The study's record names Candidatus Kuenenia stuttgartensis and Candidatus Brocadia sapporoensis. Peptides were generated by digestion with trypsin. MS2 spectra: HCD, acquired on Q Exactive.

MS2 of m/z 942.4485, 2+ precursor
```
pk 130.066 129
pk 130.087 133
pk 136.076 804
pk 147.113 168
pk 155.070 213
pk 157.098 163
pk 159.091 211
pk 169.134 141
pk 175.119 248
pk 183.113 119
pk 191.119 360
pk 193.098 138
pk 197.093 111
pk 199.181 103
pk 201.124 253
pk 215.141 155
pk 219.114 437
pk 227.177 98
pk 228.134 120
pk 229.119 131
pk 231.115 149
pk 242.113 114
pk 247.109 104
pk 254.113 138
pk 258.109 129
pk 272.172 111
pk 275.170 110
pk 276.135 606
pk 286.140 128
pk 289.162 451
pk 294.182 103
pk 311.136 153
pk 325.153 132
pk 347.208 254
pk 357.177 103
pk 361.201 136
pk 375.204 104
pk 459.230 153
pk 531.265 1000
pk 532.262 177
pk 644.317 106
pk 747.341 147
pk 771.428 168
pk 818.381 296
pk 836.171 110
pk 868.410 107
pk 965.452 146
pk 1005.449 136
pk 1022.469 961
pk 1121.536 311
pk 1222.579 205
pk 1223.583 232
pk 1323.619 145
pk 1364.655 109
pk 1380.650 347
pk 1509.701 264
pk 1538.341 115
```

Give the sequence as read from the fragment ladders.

The precursor has m/z 942.4485 and charge 2+, which gives a neutral mass of 1882.882 Da.

Here is the y series, read from the C-terminus and starting from water plus a proton (19.018):
y1 175.119: +156.101 = R
y2 289.162: +114.043 = N
y ion 531.265: +242.103 = perhaps N + Q (order unknown)
y ion 747.341: +216.076 = perhaps D + T, or E + S (order unknown)
y ion 818.381: +71.040 = A
y ion 965.452: +147.071 = F
y ion 1022.469: +57.017 = G
y ion 1121.536: +99.067 = V
y ion 1222.579: +101.043 = T
y ion 1323.619: +101.040 = T
y ion 1380.650: +57.031 = G
y ion 1509.701: +129.051 = E
MH+ exceeds the last y ion by 374.19, corresponding to an unresolved gap

Series: b; read from: N-terminus; start: a proton (1.007):
b2 219.114: +218.107 = perhaps A + F (order unknown)
b3 276.135: +57.021 = G
b4 375.204: +99.069 = V

These singly charged ions give only part of the sequence: [gap 218.107]GVEGTTVGFA[gap 216.076][gap 242.103]NR.

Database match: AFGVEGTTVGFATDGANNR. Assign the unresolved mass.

AF accounts for the 218.107 gap (calc. 218.106).
TD accounts for the 216.076 gap (calc. 216.075).
GAN accounts for the 242.103 gap (calc. 242.102).
Whole peptide: calculated 1882.881 Da, measured 1882.882.

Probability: 0.99
Ions assigned: int. GV at 157.10, y1 at 175.12, int. TV-H2O at 183.11, a2 at 191.12, int. TV at 201.12, b2 at 219.11, int. VE at 229.12, b3 at 276.14, int. GVE at 286.14, y2 at 289.16, a4 at 347.21, b4 at 375.20, y5 at 531.27, y7 at 747.34, y8 at 818.38, y9 at 965.45, y10-NH3 at 1005.45, y10 at 1022.47, y11 at 1121.54, y12 at 1222.58, y12+i at 1223.58, y13 at 1323.62, y14 at 1380.65, y15 at 1509.70